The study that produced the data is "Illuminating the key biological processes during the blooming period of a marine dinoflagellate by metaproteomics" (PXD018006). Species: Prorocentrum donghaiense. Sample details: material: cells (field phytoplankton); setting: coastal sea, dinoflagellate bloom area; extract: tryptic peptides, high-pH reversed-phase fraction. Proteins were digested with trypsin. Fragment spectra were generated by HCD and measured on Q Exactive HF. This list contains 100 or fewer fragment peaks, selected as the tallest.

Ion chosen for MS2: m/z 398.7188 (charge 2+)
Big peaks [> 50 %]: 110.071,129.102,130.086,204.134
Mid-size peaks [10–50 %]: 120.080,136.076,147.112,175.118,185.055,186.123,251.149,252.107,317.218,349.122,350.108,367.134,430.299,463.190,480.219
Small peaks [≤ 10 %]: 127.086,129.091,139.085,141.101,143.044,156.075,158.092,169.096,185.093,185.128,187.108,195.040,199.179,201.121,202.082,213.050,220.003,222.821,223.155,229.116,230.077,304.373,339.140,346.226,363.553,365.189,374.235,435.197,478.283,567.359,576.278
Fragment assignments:
ion	m/z
y1+ +K	147.112
y2+ +G	204.134
y3+ +L	317.218
y4+ +I	430.299
y5+ +H	567.359
b2+ +DN	230.077
b3+ +H	367.134
b4+ +I	480.219
y1-H2O+	129.102
y1-NH3+	130.086
y2-H2O+	186.123
y2-NH3+	187.108
b2-NH3+	213.050
b3-H2O+	349.122
b3-NH3+	350.108
b4-NH3+	463.190
b5-NH3+	576.278
a2+	202.082
a3+	339.140
HI-CO internal	223.155
HI internal	251.149
NH internal	252.107
NHI internal	365.189
Imm-H	110.071
What it could be:
#1 DNHILGK | fairly high, 95%
Chemical formula: C34H57N11O11; Monoisotopic mass: 795.4239 Da; Share of listed intensity explained: 80%; Bonds covered: 5 of 6; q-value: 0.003; From protein: Uncharacterized protein (PMIC02512_LOCUS756, A0A7S2TCC2); Measured neutral mass: 795.423 Da; Residues whose order the peaks leave open: D1-N2